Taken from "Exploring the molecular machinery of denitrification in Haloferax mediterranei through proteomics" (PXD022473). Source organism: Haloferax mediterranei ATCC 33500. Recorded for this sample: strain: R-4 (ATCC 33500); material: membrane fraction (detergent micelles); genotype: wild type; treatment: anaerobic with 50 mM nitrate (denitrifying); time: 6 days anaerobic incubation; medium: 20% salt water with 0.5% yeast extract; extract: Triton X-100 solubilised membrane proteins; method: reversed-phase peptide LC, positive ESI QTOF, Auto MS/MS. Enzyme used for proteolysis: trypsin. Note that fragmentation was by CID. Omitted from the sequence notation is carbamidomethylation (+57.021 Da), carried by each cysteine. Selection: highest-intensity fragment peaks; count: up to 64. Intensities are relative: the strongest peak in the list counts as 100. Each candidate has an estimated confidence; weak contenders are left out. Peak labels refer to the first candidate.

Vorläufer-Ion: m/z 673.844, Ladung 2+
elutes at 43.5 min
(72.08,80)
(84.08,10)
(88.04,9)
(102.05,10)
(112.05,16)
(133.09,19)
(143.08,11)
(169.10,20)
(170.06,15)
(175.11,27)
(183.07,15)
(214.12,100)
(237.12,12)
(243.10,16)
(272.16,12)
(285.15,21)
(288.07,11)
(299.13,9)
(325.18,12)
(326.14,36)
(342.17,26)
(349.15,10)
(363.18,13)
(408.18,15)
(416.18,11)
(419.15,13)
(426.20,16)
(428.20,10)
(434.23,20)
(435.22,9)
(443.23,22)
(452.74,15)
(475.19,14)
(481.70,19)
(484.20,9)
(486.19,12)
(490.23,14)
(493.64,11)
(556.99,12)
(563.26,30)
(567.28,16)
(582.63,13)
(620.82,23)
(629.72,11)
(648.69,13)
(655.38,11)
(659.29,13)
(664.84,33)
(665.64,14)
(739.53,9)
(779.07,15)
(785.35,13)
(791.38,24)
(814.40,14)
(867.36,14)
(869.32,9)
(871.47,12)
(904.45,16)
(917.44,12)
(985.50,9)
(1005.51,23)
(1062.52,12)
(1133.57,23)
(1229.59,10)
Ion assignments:
mz,ion
72.08,imm(V)
102.05,imm(E)
214.12,b2
285.15,b3
363.18,y3
426.20,b5-NH3
434.23,y4
443.23,b5
452.74,y8^2+
563.26,y5
567.28,y11^2+
664.84,precursor-H2O^2+
791.38,y7
904.45,y8
1005.51,y9
1062.52,y10
1133.57,y11
1229.59,y12-H2O
What it could be:
1. VNAGTLDIEASEK: 99%
Calculated monoisotopic mass: 1345.6725 Da
Intensity explained: 43%
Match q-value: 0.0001
Neutral mass: 1345.673 Da